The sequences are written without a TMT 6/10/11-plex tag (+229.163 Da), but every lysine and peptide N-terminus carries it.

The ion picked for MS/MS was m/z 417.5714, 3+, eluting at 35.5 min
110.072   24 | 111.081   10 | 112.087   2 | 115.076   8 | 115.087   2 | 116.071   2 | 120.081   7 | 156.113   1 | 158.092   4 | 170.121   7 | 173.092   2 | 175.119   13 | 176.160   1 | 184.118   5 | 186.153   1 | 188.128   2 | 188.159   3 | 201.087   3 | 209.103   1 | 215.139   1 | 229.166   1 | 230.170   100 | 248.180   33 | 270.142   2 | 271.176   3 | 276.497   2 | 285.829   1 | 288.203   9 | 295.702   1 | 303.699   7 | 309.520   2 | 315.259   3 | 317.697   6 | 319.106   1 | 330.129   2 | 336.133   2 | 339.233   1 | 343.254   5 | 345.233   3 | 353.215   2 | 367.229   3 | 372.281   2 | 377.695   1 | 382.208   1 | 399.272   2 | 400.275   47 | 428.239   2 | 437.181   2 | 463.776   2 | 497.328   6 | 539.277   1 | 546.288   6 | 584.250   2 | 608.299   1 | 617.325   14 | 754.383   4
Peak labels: 175.119 (y1 +R), 288.203 (y2 +L), 546.288 (y4 +EE), 617.325 (y5 +A), 754.383 (y6 +H), 377.695 (y6²⁺), 343.254 (b1 +L), 400.275 (b2 +G), 497.328 (b3 +P), 317.697 (b4²⁺ +H), 353.215 (b5²⁺ +A), 158.092 (y1-NH3), 271.176 (y2-NH3), 315.259 (a1), 372.281 (a2), 330.129 (int. AEE), 110.072 (imm H), 112.087 (imm R-NH3), 230.170 (whole tag)
Candidate: LGPHAEELR
P(correct): 0.99
Modifications: only the fixed ones; Theoretical neutral mass: 1249.6982 Da; Error: -4.6 ppm; Intensity explained: 66%; Backbone bonds with an ion: 7 of 8; Protein match: Apolipoprotein A-IV (APOA4, F6RZ27); Order not shown by the fragments: none

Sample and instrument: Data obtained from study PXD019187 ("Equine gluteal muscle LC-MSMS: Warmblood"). Source species: Equus caballus. Sample conditions: strain: Warmblood; material: gluteus medius muscle; mixed groups: myofibrillar myopathy and control horses in one TMT10 set; extract: RIPA buffer protein extract, tryptic peptides. The sample was digested using trypsin. Spectra from Q Exactive HF.